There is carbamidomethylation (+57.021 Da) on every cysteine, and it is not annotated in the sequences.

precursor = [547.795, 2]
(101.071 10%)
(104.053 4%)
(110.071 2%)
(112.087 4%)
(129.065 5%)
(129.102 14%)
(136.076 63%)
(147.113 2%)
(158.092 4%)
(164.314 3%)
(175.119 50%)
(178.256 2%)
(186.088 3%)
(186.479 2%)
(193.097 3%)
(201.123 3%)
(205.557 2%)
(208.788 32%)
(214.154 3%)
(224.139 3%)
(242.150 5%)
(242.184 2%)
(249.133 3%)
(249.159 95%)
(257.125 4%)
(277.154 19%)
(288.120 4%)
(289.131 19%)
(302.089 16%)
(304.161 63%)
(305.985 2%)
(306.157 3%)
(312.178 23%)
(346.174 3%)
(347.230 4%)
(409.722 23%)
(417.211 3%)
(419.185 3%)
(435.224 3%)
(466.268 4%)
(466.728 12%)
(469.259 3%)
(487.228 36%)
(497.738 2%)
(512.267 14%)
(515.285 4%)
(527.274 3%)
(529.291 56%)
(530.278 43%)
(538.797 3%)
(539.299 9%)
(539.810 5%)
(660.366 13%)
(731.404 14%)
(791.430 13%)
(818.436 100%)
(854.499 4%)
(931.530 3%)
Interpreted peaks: 175.119 y1, 304.161 y2, 419.185 y3, 660.366 y5, 731.404 y6, 818.436 y7, 409.722 y7^2, 466.268 y8^2, 277.154 b2, 435.224 b4, 791.430 b7, 158.092 y1-NH3, 346.174 b3-H2O, 417.211 b4-H2O, 249.159 a2, 201.123 int IS, 112.087 R-NH3 immonium, 136.076 Y immonium
Putative peptide: YISALKDER (firm, 99%)
Cleavages seen: 7 of 8 | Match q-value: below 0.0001 | Protein: 6-phosphogluconate dehydrogenase, decarboxylating (BSQ49_07235, A0A3Q8CDJ1) | Protein positions: 290-298 | Protein's organism: Liquorilactobacillus hordei | Observed mass: 1093.575 Da

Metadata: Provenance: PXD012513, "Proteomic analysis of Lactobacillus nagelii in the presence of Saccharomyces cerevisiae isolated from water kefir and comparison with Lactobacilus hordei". Sample conditions: organism: Liquorilactobacillus hordei; strain: TMW 1.1822; material: whole culture cells; treatment: none (single culture); time: 10 hour; medium: water kefir medium. For digestion, trypsin was used. Fragment spectra were generated by HCD and measured on Q Exactive HF.